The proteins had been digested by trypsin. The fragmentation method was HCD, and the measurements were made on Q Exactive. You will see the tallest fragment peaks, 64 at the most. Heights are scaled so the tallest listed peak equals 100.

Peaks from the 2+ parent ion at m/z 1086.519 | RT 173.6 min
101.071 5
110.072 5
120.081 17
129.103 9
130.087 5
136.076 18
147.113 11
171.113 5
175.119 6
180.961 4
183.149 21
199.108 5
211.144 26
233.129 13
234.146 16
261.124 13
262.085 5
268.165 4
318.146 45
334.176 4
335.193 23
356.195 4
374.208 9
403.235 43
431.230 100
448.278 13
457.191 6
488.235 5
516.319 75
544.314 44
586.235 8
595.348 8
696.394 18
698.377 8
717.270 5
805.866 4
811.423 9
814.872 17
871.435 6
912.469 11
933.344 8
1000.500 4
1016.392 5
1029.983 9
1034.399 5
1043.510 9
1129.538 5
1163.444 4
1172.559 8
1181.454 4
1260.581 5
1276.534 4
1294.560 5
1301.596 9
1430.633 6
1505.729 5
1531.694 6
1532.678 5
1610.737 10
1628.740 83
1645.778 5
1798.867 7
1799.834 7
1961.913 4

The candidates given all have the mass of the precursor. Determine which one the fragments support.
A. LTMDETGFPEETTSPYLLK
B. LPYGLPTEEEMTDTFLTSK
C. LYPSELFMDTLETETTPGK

B fits best.

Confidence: 0.90
Identified fragments: Imm-F at 120.081, y1-H2O at 129.103, y1-NH3 at 130.087, Imm-Y at 136.076, y1 at 147.113, int GL at 171.113, a2 at 183.149, int PT at 199.108, b2 at 211.144, int PY-CO at 233.129, y2 at 234.146, int PY at 261.124, int GLP at 268.165, int PYG at 318.146, int YGL at 334.176, y3 at 335.193, b3-H2O at 356.195, b3 at 374.208, a4 at 403.235, b4 at 431.230, y4 at 448.278, int PTEE at 457.191, a5 at 516.319, b5 at 544.314, int PTEEE at 586.235, y5 at 595.348, y6 at 696.394, y14-H2O²⁺ at 805.866, y7 at 811.423, y14²⁺ at 814.872, y8 at 912.469, b9 at 1000.500, y18²⁺ at 1029.983, y9 at 1043.510, b10 at 1129.538, y10 at 1172.559, b11 at 1260.581, y11 at 1301.596, y12 at 1430.633, y13 at 1531.694, y14-H2O at 1610.737, y14 at 1628.740, y17 at 1961.913